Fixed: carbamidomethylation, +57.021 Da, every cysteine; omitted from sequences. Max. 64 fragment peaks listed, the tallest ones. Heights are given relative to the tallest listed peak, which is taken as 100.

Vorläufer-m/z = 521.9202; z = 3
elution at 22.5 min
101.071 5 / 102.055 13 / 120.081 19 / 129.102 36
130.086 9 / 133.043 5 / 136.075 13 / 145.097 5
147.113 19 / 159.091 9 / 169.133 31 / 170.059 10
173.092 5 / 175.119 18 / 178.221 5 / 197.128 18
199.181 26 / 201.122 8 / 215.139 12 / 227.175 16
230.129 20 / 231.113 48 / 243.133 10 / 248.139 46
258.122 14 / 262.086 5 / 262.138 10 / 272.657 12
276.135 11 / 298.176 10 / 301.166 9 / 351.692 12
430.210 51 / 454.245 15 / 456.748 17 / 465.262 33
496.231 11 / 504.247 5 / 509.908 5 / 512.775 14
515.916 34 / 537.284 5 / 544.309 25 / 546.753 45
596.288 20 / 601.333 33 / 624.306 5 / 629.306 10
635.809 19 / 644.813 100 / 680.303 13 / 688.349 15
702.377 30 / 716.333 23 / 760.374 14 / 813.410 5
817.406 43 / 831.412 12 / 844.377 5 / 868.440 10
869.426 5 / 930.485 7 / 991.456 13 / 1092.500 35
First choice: QFPVTCETGPGKDK (confidence 0.99)
Modified residues: only the fixed ones
Elemental formula: C67H106N18O23S
Mass error: -0.7 ppm
Intensity explained: 63%
Backbone bonds with an ion: 10 of 13
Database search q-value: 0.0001
Peaks accounted for: {"101.071": "a1", "102.055": "imm E", "120.081": "imm F", "129.102": "y1-H2O", "130.086": "y1-NH3", "133.043": "imm C(cam)", "147.113": "y1", "169.133": "int. PV-CO", "197.128": "int. PV", "201.122": "int. VT", "248.139": "a2", "258.122": "b2-H2O", "262.086": "int. TC", "262.138": "y2", "272.657": "y5^2", "276.135": "b2", "298.176": "int. PVT", "301.166": "y6^2", "351.692": "y7^2", "430.210": "y12^3", "454.245": "b4-H2O", "496.231": "y9^2", "515.916": "parent-H2O^3", "544.309": "y5", "546.753": "y10^2", "596.288": "y11^2", "601.333": "y6", "635.809": "y12-H2O^2", "644.813": "y12^2", "702.377": "y7", "813.410": "y8-H2O", "831.412": "y8", "991.456": "y9", "1092.500": "y10"}

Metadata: Recorded for this sample: run type: standard; material: synthetic tryptic peptide pool. Fragmentation was carried out by HCD, with Orbitrap Fusion ETD as the instrument. The sample consists of synthetic peptides.